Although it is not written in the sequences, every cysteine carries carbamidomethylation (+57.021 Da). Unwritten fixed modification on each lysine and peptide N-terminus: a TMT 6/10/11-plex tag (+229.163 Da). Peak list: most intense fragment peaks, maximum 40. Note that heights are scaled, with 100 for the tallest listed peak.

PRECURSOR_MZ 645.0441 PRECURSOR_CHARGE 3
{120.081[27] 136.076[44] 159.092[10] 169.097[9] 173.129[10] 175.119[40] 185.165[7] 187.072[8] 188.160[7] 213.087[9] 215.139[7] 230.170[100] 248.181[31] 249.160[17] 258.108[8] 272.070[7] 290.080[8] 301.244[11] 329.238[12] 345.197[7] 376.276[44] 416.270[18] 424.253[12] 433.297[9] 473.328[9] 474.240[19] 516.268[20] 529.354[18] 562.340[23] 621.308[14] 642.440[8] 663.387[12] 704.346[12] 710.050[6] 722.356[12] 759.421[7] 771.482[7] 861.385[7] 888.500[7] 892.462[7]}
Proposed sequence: VSILESLDKWER
Posterior probability: 0.99
Alternatives: -
Calculated monoisotopic mass: 1932.1086 Da
Error: +1.0 ppm
Matched intensity: 36%
Cleavages seen: 7 of 11
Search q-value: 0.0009
Protein match: cAMP-dependent protein kinase type I-alpha regulatory subunit (Prkar1a, Q9DBC7)
Protein's organism: Mus musculus
Precursor neutral mass: 1932.110 Da
Order not shown by the fragments: S6-D8, K9-E11
What each peak is:
230.170	intact tag
175.119	y1
416.270	b2
529.354	b3
424.253	y4^2
329.238	b1
301.244	a1
159.092	imm(W)
642.440	b4
771.482	b5

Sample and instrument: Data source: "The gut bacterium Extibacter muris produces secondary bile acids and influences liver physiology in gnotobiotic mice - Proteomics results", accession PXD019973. organism=Mus musculus. Mice were colonized from birth with the minimal microbiota Oligo-MM with or without Extibacter muris and fed a low-fat or high-fat diet for eight weeks. Liver proteomes were measured by TMT-labelled untargeted proteomics to assess the effect of E. muris colonization. The proteins had been digested by trypsin. The mass spectrometer used for acquisition was Q Exactive HF.